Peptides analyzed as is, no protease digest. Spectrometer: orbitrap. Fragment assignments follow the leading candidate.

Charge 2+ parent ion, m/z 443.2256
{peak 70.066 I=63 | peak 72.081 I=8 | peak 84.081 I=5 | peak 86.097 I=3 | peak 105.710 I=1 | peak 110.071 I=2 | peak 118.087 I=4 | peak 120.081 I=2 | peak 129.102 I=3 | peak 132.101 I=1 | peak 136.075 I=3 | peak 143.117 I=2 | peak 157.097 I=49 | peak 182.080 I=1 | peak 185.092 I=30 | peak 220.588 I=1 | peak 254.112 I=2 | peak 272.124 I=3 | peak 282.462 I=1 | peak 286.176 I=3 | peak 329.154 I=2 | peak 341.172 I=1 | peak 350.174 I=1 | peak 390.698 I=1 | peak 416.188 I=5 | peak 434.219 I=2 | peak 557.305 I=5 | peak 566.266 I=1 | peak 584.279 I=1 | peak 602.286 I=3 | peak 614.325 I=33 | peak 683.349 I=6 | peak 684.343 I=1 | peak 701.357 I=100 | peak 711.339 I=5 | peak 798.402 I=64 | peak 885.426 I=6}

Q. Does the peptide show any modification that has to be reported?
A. Nope.

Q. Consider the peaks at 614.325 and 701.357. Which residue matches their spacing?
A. They sit 87.032 apart, and that matches serine (S) (residue mass 87.032).

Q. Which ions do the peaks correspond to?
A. 701.357 = y7, 70.066 = immonium P, 157.097 = a2, 614.325 = y6, 185.092 = b2, 72.081 = immonium V, 683.349 = y7-H2O, 557.305 = y5, 416.188 = internal SGDR, 118.087 = y1, 286.176 = y3, 272.124 = b3, 329.154 = internal GDR, 254.112 = b3-H2O, 434.219 = precursor-H2O^2+

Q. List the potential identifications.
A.
* SPSGDRPAV (prob. 0.98)

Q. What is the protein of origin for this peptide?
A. Zinc finger CCCH domain-containing protein 3 (ZC3H3, Q8IXZ2), residues 414 to 422.

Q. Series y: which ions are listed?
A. y1, y3, y5, y6 and y7.

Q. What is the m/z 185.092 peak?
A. The identity of the m/z 185.092 peak is b2: the first 2 residues (SP), charge 1+.

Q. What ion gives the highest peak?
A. Peak at m/z 701.357, assigned y7: the last 7 residues (SGDRPAV), charge 1+.